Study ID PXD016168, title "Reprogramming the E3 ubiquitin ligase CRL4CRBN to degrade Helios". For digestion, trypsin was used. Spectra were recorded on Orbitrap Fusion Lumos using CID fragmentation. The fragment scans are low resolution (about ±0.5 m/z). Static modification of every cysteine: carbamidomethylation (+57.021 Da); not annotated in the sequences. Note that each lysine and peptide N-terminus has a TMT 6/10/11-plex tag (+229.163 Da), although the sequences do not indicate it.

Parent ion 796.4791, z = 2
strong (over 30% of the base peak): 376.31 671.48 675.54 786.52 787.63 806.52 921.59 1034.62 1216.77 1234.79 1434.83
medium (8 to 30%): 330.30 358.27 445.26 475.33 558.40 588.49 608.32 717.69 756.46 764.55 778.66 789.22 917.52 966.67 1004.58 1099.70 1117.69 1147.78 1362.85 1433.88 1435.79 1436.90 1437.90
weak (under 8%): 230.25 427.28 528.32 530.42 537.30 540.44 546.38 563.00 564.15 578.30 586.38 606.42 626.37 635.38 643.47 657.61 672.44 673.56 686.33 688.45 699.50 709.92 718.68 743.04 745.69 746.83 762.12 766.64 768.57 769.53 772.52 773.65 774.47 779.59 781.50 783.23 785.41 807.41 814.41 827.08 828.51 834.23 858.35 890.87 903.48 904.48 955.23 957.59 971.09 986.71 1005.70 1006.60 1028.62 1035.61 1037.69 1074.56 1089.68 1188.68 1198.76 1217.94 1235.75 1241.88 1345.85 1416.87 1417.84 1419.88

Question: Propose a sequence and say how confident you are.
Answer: QSLLDMSLVK
ID confidence: 0.99

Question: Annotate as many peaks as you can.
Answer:
m/z 330.30: a1
m/z 358.27: b1
m/z 376.31: y1
m/z 427.28: b2-H2O
m/z 445.26: b2
m/z 475.33: y2
m/z 530.42: a3
m/z 540.44: b3-H2O
m/z 558.40: b3
m/z 588.49: y3
m/z 643.47: a4
m/z 671.48: b4
m/z 672.44: b4 13C
m/z 675.54: y4
m/z 768.57: b5-H2O
m/z 786.52: b5
m/z 806.52: y5
m/z 807.41: y5 13C
m/z 903.48: y6-H2O
m/z 917.52: b6
m/z 921.59: y6
m/z 1004.58: b7
m/z 1005.70: b7 13C
m/z 1034.62: y7
m/z 1035.61: y7 13C
m/z 1089.68: a8
m/z 1099.70: b8-H2O
m/z 1117.69: b8
m/z 1147.78: y8
m/z 1198.76: b9-H2O
m/z 1216.77: b9
m/z 1217.94: b9 13C
m/z 1234.79: y9
m/z 1235.75: y9 13C